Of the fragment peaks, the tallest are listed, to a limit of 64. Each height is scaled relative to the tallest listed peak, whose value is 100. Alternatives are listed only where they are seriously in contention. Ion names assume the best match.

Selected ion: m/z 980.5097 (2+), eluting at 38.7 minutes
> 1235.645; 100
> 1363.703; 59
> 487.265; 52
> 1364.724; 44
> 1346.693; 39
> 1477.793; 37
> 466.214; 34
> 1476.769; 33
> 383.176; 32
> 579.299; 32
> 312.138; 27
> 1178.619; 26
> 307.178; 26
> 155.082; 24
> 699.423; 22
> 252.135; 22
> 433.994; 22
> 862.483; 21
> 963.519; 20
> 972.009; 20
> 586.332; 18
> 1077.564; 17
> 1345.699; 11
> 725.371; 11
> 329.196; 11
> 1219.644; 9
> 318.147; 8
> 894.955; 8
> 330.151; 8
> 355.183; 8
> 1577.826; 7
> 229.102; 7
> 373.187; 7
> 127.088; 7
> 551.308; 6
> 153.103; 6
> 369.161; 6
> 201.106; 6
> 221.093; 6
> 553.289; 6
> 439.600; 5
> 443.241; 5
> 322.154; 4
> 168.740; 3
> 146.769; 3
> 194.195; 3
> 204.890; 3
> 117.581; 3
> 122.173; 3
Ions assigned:
y12 1235.645
y13 1363.703
y5 487.265
y13-17 1346.693
b5-18 466.214
y14 1476.769
b4 383.176
b6-18 579.299
int(PMT-18) 312.138
y11 1178.619
b2 155.082
y7 699.423
b3 252.135
y8 862.483
y9 963.519
y6 586.332
y10 1077.564
y13-18 1345.699
b7 725.371
y3 329.196
y17-17(2+) 894.955
int(PMT) 330.151
a4 355.183
y15 1577.826
int(PM) 229.102
a2 127.088
int(PM-28) 201.106
Proposed peptide: PGPMTLQGTNTYLVGTGPR (confident)
Modifications: none
Formula: C85H138N24O27S
Theoretical neutral mass: 1958.9884 Da
Mass error: +8.4 ppm
Intensity explained: 74%
Bonds covered: 14 of 18
Source protein: Endoribonuclease LACTB2 (LACTB2, Q53H82)
Neutral mass: 1959.005 Da

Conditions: Material from Homo sapiens was analysed. Tandem mass spectra were obtained by HCD.